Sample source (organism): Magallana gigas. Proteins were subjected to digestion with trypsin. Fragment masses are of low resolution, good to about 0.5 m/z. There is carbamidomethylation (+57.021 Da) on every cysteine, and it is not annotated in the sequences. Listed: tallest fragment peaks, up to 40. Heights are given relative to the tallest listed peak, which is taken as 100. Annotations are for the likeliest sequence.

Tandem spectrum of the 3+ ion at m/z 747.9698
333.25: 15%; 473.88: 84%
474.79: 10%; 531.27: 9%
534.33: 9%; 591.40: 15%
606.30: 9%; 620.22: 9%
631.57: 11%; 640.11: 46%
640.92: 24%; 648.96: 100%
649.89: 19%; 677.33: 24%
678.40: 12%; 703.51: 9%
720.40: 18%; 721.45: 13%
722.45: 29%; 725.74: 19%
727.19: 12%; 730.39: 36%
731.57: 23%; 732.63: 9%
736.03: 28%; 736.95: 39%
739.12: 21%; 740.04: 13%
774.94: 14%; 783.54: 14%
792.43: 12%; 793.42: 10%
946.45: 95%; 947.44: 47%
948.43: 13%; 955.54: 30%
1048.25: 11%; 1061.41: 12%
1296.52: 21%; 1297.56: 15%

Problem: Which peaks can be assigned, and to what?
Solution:
333.25: y(3)
606.30: y(5)
720.40: y(6)
946.45: y(8)
473.88: y(8)++
1061.41: y(9)
531.27: y(9)++
725.74: y(12)++
783.54: y(13)++
677.33: b(5)
792.43: b(6)
534.33: b(8)++
591.40: b(9)++
1296.52: b(10)
648.96: b(10)++
955.54: b(15)++
1048.25: y(17)++ or b(17)++
678.40: b(5) isotope
947.44: y(8) isotope
1297.56: b(10) isotope

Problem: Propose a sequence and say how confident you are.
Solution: FRCNVDCDNDPENCIGEK (0.99)

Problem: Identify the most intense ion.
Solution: At m/z 648.96 the ion is b(10)++, which denotes the first 10 residues (FRCNVDCDND), charge 2+.